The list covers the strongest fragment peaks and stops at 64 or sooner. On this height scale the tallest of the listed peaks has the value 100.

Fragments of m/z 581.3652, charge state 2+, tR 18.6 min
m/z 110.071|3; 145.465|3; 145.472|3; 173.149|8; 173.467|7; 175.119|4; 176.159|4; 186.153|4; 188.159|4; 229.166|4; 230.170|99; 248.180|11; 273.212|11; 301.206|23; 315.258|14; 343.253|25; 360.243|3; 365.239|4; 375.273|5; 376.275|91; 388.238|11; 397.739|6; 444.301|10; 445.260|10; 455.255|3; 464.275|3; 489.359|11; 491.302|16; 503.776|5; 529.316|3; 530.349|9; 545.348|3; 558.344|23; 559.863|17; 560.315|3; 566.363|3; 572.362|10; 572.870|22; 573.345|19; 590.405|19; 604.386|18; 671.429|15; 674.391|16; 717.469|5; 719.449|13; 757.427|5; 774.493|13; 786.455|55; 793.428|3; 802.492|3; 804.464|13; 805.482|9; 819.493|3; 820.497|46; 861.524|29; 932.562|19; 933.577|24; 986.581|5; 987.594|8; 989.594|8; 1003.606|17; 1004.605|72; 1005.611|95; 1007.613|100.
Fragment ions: 376.275 y1, 491.302 y2, 604.386 y3, 717.469 y4, 774.493 y5, 861.524 y6, 301.206 b1, 388.238 b2, 445.260 b3, 558.344 b4, 671.429 b5, 786.455 b6, 273.212 a1, 360.243 a2, 530.349 a4, 572.362 precursor-H2O++, 230.170 intact tag
Sequence: (tmt)-ASGLLDK(tmt)
Confidence in the match: secure, 99%
Chemical formula: C46[13C]8H94N10[15N]2O15
Calculated monoisotopic mass: 1160.7171 Da
Error: -1.1 ppm
Share of listed intensity explained: 39%
Bonds covered: 6 of 6
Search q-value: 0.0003
Species: Chaetomium thermophilum
Measured neutral mass: 1160.716 Da
Stretches of unproven order: none

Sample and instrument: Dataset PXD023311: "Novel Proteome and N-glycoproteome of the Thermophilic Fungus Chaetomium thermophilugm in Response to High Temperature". The sample under study is from Thermochaetoides thermophila. Sample conditions: strain: CGMCC 3.17990; material: mycelium; medium: CCM medium; time: 3 days growth; temperature: 30, 50 and 55 °C mixed in one TMT set; fraction: 8. Digestion protease: trypsin. Spectra were recorded on Q Exactive Plus using HCD fragmentation.